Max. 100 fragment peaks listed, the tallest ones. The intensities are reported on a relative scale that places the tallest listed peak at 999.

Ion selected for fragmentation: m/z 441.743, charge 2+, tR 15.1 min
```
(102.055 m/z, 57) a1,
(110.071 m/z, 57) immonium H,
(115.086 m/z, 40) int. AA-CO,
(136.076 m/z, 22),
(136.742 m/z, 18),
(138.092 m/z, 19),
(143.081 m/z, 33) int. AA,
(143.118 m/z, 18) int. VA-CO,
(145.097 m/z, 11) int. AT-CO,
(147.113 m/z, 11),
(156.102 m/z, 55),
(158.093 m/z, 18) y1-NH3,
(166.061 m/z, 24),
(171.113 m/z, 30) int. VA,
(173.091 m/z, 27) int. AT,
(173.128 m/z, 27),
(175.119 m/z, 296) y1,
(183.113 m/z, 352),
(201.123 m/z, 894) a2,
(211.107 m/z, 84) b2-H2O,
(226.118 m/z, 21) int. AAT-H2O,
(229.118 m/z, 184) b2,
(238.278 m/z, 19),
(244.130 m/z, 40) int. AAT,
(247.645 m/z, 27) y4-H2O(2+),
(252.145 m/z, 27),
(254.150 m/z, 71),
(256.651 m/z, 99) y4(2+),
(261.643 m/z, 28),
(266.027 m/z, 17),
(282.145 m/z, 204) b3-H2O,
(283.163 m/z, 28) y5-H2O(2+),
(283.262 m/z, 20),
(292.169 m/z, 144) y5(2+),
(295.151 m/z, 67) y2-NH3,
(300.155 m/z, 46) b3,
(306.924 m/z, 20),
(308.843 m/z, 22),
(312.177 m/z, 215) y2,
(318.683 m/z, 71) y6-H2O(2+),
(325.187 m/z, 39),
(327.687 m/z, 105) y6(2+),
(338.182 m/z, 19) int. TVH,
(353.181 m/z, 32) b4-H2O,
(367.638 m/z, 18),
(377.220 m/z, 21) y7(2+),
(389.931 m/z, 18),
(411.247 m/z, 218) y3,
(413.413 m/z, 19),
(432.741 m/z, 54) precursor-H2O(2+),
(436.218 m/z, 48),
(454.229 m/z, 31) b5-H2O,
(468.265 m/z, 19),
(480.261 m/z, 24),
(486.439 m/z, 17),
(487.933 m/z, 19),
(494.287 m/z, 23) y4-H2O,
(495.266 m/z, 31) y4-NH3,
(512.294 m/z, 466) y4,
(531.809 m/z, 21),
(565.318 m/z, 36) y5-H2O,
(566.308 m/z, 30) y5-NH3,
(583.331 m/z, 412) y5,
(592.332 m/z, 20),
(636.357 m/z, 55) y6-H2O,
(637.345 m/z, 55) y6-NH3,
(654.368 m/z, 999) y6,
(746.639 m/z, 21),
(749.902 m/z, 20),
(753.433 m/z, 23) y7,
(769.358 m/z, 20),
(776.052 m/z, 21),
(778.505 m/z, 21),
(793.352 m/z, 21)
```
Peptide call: EVAATVHR
Match confidence: near certain, 99%
Modifications: none | Molecular formula: C37H63N13O12 | Theoretical neutral mass: 881.4719 Da | Share of listed intensity explained: 82% | Bond coverage: 7 of 7

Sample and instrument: Sample details: run type: standard. Precursor fragmentation: HCD. These are synthetic peptides, not a digest.